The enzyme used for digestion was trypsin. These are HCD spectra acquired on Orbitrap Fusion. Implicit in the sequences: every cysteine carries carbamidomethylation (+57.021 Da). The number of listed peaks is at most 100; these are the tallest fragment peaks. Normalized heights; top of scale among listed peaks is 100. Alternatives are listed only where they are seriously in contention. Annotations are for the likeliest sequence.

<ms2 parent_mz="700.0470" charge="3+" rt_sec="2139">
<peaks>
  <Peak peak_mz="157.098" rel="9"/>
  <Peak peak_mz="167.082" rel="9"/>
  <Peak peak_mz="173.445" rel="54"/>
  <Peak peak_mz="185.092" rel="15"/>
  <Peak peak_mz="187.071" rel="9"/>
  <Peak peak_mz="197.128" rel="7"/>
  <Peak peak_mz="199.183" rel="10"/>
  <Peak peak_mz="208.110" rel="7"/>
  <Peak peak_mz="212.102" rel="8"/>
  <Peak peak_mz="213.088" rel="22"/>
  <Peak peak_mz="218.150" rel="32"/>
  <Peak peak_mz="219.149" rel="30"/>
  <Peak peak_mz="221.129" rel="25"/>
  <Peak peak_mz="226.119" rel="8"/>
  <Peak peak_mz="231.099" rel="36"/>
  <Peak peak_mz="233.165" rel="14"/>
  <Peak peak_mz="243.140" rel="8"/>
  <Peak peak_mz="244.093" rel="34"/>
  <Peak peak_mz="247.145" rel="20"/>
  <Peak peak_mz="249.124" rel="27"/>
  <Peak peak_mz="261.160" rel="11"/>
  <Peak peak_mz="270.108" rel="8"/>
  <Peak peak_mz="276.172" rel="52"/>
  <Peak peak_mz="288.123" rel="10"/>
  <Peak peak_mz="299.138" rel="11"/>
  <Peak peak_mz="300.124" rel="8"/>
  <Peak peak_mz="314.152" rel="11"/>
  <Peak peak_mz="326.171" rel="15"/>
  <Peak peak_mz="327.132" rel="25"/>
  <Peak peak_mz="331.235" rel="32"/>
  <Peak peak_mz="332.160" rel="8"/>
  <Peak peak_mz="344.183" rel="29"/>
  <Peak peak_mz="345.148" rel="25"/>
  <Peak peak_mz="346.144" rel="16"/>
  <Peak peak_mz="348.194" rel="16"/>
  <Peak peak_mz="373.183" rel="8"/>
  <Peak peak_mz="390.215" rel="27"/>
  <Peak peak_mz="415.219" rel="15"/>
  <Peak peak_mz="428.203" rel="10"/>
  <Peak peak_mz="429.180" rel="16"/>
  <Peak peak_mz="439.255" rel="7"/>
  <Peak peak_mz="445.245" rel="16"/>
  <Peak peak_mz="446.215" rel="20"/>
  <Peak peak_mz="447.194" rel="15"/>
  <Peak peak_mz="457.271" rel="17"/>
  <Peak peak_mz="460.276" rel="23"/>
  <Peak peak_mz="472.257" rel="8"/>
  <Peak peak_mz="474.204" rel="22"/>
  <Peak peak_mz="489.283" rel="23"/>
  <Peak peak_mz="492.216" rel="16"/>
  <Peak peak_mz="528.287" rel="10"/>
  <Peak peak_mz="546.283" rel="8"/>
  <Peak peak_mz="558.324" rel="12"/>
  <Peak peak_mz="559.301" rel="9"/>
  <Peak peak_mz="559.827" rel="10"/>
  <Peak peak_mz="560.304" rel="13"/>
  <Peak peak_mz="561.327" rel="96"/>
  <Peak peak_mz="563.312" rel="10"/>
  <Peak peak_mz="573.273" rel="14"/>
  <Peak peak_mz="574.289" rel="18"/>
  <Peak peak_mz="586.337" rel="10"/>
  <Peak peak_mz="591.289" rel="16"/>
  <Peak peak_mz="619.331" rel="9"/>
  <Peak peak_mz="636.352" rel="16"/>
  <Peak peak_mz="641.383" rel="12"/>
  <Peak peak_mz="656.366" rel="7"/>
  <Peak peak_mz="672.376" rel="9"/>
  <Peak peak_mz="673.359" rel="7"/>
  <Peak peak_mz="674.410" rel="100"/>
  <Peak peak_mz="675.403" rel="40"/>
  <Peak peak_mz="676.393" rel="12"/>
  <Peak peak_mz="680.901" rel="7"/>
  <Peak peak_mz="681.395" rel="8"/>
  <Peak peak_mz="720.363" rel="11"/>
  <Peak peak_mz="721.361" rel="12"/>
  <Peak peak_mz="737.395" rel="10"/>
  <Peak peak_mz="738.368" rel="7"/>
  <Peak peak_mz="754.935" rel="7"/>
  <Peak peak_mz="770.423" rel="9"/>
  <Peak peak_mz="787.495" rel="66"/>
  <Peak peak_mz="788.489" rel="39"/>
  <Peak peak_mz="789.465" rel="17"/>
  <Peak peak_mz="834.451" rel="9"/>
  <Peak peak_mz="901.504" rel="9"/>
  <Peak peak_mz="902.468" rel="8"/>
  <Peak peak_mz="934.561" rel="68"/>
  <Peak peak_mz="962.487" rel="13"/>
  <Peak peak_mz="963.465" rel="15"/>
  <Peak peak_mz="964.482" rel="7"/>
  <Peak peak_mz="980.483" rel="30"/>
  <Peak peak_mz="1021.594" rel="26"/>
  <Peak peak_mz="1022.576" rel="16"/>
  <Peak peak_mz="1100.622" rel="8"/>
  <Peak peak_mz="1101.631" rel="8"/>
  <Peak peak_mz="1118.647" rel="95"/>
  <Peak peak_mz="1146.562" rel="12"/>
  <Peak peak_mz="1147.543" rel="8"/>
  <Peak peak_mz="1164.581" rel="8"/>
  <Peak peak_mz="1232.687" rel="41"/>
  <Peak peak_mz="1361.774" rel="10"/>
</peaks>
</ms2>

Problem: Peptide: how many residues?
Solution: The peptide has 19 residues.

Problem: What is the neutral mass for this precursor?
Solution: 2097.119 Da = 3 × (m/z − 1.00728).

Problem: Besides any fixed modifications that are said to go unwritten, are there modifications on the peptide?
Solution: Nope.

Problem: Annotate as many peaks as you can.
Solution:
mz,ion
218.15,y2 +AK
331.24,y3 +L
460.28,y4 +E
561.33,y5 +T
674.41,y6 +I
787.50,y7 +L
934.56,y8 +F
1021.59,y9 +S
1118.65,y10 +P
559.83,y10 2+
1232.69,y11 +N
680.90,y12 2+ +K
244.09,b3 +GGE
492.22,b5 +TF
980.48,b9
1164.58,b11 +PS
1100.62,y10-H2O
1101.63,y10-NH3
672.38,y12-NH3 2+
327.13,b4-H2O
474.20,b5-H2O
573.27,b6-H2O
962.49,b9-H2O
963.47,b9-NH3
1146.56,b11-H2O
1147.54,b11-NH3
157.10,internal-PS-CO
167.08,internal-PS-H2O
185.09,internal-PS
187.07,internal-GE
212.10,internal-NP
213.09,internal-ET-H2O
219.15,internal-FV-CO
221.13,internal-TF-CO
231.10,internal-ET
233.17,internal-FL-CO
247.15,internal-FV
249.12,internal-TF
261.16,internal-FL
276.17,internal-FK
299.14,internal-NPS
314.15,internal-PSF-H2O
326.17,internal-ITE-H2O
332.16,internal-PSF
344.18,internal-ITE
348.19,internal-TFV
390.22,internal-FKN
415.22,internal-TELA
445.25,internal-PSFL
489.28,internal-VFKN

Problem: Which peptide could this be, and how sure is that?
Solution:
  GGETFVFKNPSFLITELAK	very strong, 99%

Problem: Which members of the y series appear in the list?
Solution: y2, y3, y4, y5, y6, y7, y8, y9, y10, y11 and y12.